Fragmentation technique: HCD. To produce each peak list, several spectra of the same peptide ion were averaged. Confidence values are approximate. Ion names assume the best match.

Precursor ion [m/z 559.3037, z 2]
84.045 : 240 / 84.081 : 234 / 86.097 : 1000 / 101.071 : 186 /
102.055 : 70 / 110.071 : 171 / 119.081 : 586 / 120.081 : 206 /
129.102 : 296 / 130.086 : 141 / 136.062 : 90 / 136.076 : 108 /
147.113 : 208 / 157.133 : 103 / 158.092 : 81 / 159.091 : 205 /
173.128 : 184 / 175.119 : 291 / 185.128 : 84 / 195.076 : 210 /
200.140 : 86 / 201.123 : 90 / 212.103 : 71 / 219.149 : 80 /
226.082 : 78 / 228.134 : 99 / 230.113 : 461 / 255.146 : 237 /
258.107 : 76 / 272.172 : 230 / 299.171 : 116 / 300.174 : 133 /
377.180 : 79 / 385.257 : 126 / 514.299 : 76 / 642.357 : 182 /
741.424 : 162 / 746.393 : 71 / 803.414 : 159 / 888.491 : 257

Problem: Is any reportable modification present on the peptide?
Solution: No, nothing to report.

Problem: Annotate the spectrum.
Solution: E-H2O immonium at 84.045; L/I immonium at 86.097; Q immonium at 101.071; E immonium at 102.055; F immonium at 120.081; y_1-NH3 at 158.092; y_1 at 175.119; internal VQ-CO at 200.140; b_2-H2O at 212.103; internal VQ at 228.134; b_2 at 230.113; y_2-NH3 at 255.146; internal QE at 258.107; y_2 at 272.172; b_3 at 377.180; y_3 at 385.257; y_4 at 514.299; y_5 at 642.357; y_6 at 741.424; y_7 at 888.491

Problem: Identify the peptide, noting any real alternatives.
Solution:
1. TQFVQELPR: confident, 99%

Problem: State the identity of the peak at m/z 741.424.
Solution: You are looking at y_6 at m/z 741.424, which corresponds to the last 6 residues (VQELPR), charge 1+.

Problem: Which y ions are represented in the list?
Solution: y1, y2, y3, y4, y5, y6 and y7.

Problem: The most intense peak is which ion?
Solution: m/z 86.097 corresponds to L/I immonium, i.e. the immonium ion of leucine or isoleucine.

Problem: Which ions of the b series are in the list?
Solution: b2 and b3.